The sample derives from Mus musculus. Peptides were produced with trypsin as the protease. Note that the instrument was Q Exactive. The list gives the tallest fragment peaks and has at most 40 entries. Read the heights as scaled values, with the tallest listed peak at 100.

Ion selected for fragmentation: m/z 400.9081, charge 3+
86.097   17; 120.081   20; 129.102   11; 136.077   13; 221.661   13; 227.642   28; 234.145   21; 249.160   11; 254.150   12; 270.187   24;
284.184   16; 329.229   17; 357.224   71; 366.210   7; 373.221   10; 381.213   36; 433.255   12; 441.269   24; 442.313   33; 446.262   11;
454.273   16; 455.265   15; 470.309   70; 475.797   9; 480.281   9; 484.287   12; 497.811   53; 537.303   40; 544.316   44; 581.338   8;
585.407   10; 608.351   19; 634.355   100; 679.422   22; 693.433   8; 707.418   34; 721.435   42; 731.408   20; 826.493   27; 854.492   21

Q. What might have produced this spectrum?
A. ISRIPPGVFSK
Confidence: confident

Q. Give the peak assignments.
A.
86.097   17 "Imm-L/I"; 120.081   20 "Imm-F"; 129.102   11 "y1-H2O"; 136.077   13 "unknown"; 221.661   13 "unknown"; 227.642   28 "unknown"; 234.145   21 "y2"; 249.160   11 "unknown"; 254.150   12 "int PGV"; 270.187   24 "unknown";
284.184   16 "b5++"; 329.229   17 "a3"; 357.224   71 "b3"; 366.210   7 "y7++"; 373.221   10 "unknown"; 381.213   36 "y3"; 433.255   12 "unknown"; 441.269   24 "unknown"; 442.313   33 "a4"; 446.262   11 "unknown";
454.273   16 "unknown"; 455.265   15 "unknown"; 470.309   70 "b4"; 475.797   9 "unknown"; 480.281   9 "y4"; 484.287   12 "b9++"; 497.811   53 "unknown"; 537.303   40 "y5"; 544.316   44 "y10++"; 581.338   8 "unknown";
585.407   10 "unknown"; 608.351   19 "unknown"; 634.355   100 "y6"; 679.422   22 "unknown"; 693.433   8 "unknown"; 707.418   34 "unknown"; 721.435   42 "b7"; 731.408   20 "y7"; 826.493   27 "unknown"; 854.492   21 "unknown"

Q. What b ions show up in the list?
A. b3, b4, b5, b7 and b9.